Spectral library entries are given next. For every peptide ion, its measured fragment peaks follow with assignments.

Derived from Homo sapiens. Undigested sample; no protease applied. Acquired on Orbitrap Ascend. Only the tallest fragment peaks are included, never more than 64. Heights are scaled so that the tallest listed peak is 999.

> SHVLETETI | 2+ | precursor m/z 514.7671
110.07 25 H immonium | 120.08 107 | 129.10 22 |
132.10 62 y1 | 136.08 88 | 147.08 46 |
166.09 27 | 173.13 54 | 175.12 47 |
183.11 19 | 184.07 21 | 187.07 27 |
187.11 18 | 187.14 35 | 201.12 135 |
207.11 41 | 215.14 28 y2-H2O | 219.13 20 |
225.10 97 b2 | 229.12 28 | 233.15 188 y2 |
233.16 22 | 275.12 27 | 307.20 18 |
307.71 84 | 324.17 91 b3 | 363.15 25 |
400.74 22 | 437.25 38 b4 | 438.24 20 |
440.69 23 | 449.20 18 | 505.74 37 |
506.26 26 parent-NH3^2 | 566.29 87 b5 | 604.31 75 |
612.38 47 | 613.25 22 | 613.39 81 |
631.26 41 | 649.27 44 | 649.33 50 b6-H2O |
667.34 48 b6 | 697.36 22 | 716.35 19 |
745.34 25 | 767.37 18 | 768.35 143 |
778.37 41 b7-H2O | 794.44 49 | 796.38 52 b7 |
799.45 32 | 800.47 21 | 810.45 19 |
813.41 58 | 828.49 78 | 863.43 20 |
879.42 50 b8-H2O | 881.44 82 | 897.43 54 b8 |
898.45 25 | 913.56 130 | 1028.59 999 |
1312.69 121
Confidence in the match: 99%

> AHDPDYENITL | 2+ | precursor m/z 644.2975
110.07 258 H immonium | 121.00 127 | 121.01 178 |
121.02 208 | 121.02 263 | 121.04 303 |
121.05 278 | 121.06 187 | 121.08 164 |
129.10 154 | 132.10 178 y1 | 133.09 453 |
136.08 999 Y immonium | 143.08 197 | 165.06 541 |
177.11 189 | 181.11 75 a2 | 182.08 709 |
183.11 289 | 184.07 77 | 185.09 134 |
187.11 118 | 187.14 250 | 188.94 67 |
191.09 180 | 192.08 121 | 195.08 89 |
200.14 106 | 201.12 571 | 209.10 418 b2 |
211.11 151 | 213.09 69 | 215.14 358 y2-H2O |
219.08 70 | 221.10 79 | 226.08 117 |
227.84 74 | 229.12 151 | 231.10 193 |
233.15 747 y2 | 239.15 371 | 253.09 119 |
267.11 95 | 273.13 92 | 301.13 149 |
313.12 138 | 324.13 440 b3 | 394.71 103 |
398.15 114 | 448.69 84 | 459.29 163 |
469.22 122 | 477.30 318 | 481.09 106 |
482.18 96 | 495.04 101 | 505.19 138 internal-PDYE |
536.21 210 b5 | 547.33 522 | 580.26 119 |
608.25 358 | 619.24 245 internal-PDYEN | 626.26 346
Confidence in the match: 98%

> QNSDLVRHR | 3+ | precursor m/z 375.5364
110.07 520 H immonium | 115.09 71 | 116.07 75 |
129.10 308 | 130.09 163 | 136.06 77 |
147.11 76 | 158.09 79 y1-NH3 | 169.13 73 |
171.08 76 | 175.12 511 y1 | 181.06 156 |
197.10 120 | 201.12 65 | 209.09 63 |
226.08 72 b2-NH3 | 237.13 72 | 254.16 159 |
255.15 93 | 284.18 127 y4^2 | 287.01 189 |
312.18 100 y2 | 324.68 63 | 345.71 102 |
347.10 69 | 357.07 723 | 359.07 388 |
363.86 79 | 365.11 80 | 367.21 238 |
380.20 82 | 382.22 154 | 382.26 77 |
389.72 110 y6-NH3^2 | 398.24 183 y6^2 | 410.26 66 |
421.22 146 | 427.16 110 b4-H2O | 429.73 106 |
451.25 69 y3-NH3 | 452.74 90 | 490.26 137 y8-NH3^2 |
495.27 65 | 497.28 196 | 511.30 70 |
550.32 63 y4-NH3 | 577.01 152 | 593.35 67 |
594.34 84 | 630.35 71 | 640.38 71 |
657.41 483 | 662.33 158 | 666.37 122 |
680.43 908 y5 | 751.44 167 | 794.46 999 |
830.46 270 | 882.49 657 y7 | 907.55 99 |
961.50 134 | 977.52 174 | 996.53 395 y8 |
1105.59 711
Confidence in the match: 99%